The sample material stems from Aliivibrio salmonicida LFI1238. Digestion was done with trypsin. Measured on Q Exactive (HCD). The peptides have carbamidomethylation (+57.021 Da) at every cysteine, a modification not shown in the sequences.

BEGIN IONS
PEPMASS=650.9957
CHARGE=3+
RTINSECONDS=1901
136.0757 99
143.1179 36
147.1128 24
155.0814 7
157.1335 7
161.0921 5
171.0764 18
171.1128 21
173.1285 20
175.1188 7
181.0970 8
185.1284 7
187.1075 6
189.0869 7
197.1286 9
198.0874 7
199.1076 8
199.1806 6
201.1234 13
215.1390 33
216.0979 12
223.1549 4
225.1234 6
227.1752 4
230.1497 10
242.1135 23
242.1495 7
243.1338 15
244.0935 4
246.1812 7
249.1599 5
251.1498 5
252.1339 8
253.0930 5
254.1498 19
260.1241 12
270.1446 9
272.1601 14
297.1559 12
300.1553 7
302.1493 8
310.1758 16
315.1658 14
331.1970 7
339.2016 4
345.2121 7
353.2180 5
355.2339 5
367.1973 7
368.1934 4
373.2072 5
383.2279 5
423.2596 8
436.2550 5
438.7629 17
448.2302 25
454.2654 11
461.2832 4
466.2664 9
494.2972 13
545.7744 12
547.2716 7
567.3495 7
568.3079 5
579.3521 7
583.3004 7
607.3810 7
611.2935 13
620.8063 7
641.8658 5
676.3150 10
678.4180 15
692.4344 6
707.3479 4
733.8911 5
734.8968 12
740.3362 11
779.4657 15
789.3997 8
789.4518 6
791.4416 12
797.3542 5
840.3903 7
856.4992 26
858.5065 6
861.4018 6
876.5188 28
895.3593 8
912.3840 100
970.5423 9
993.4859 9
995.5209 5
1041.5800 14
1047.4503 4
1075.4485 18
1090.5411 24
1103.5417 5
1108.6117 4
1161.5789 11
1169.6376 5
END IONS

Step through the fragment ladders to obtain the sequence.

Precursor at m/z 650.9957 and 3+, hence neutral mass 1949.965 Da.

y ions read from the C-terminal end; the starting point is water plus a proton (19.018):
y1 147.1128: +128.0950 = K
y2 310.1758: +163.0630 = Y
y3 423.2596: +113.0838 = L/I
y4 494.2972: +71.0376 = A
y5 607.3810: +113.0838 = L/I
y6 678.4180: +71.0370 = A
y7 779.4657: +101.0477 = T
y8 876.5188: +97.0531 = P
MH+ minus the last y ion: 1074.45 = an unassigned stretch

b ions read from the N-terminal end; the starting point is a proton (1.007):
b? 448.2302: +447.2229 = an unassigned stretch
b? 611.2935: +163.0633 = Y
b? 740.3362: +129.0427 = E
b? 797.3542: +57.0180 = G
b? 912.3840: +115.0298 = D
b? 1075.4485: +163.0645 = Y

Combined: [447.2229]YEGDYPTALALYK. These steps give only the mass of each gap. Leu and Ile weigh the same, so both are written L.

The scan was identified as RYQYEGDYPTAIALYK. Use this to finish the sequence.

Gap 447.2229 -> RYQ (447.223)
Its calculated mass is 1949.952 Da, and the precursor gives 1949.965.

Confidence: 0.90
Annotation: 912.3840 [b7], 136.0757 [imm(Y)], 876.5188 [y8], 448.2302 [b3], 147.1128 [y1], 1075.4485 [b8], 438.7629 [y8^2+], 310.1758 [y2], 779.4657 [y7], 678.4180 [y6], 611.2935 [b4], 494.2972 [y4], 454.2654 [int. PTAIA], 740.3362 [b5], 270.1446 [int. PTA], 423.2596 [y3], 895.3593 [b7-17], 252.1339 [int. PTA-18], 331.1970 [y6-17^2+], 607.3810 [y5], 567.3495 [int. PTAIAL], 583.3004 [a4], 858.5065 [y8-18], 383.2279 [int. PTAI], 797.3542 [b6], 1047.4503 [a8]